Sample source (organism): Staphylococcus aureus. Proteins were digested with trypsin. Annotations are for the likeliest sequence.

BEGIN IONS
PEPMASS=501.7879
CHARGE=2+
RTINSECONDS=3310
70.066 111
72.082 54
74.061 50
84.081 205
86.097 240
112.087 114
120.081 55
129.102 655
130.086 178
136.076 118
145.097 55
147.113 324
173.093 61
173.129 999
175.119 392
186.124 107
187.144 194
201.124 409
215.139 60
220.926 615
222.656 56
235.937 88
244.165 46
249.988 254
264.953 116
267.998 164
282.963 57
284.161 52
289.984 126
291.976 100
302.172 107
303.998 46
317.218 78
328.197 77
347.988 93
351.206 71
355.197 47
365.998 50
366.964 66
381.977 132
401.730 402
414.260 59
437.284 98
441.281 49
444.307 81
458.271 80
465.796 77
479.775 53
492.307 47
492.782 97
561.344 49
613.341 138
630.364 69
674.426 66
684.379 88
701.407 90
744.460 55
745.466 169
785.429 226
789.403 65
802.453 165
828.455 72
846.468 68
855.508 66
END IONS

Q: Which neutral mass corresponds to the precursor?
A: A neutral mass of 1001.561 Da follows from (m/z − 1.00728) × 2.

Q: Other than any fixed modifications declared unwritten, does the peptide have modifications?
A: Nope.

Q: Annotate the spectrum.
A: 175.119 (y1); 444.307 (y3); 630.364 (y5); 701.407 (y6); 351.206 (y6^2); 802.453 (y7); 401.730 (y7^2); 458.271 (y8^2); 201.124 (b2); 302.172 (b3); 828.455 (b8); 613.341 (y5-NH3); 684.379 (y6-NH3); 785.429 (y7-NH3); 284.161 (b3-H2O); 355.197 (b4-H2O); 173.129 (a2); 492.782 (prec-H2O^2); 145.097 (internal TA-CO); 173.093 (internal TA); 187.144 (internal IT-CO); 215.139 (internal IT); 74.061 (immonium T); 86.097 (immonium L/I); 112.087 (immonium R-NH3)

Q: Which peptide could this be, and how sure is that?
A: SITAGELRR, probability 0.99

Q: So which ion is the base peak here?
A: m/z 173.129, ion a2, the first 2 residues (SI), charge 1+, minus CO.

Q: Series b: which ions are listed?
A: b2, b3 and b8.

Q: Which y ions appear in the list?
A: y1, y3, y5, y6, y7 and y8.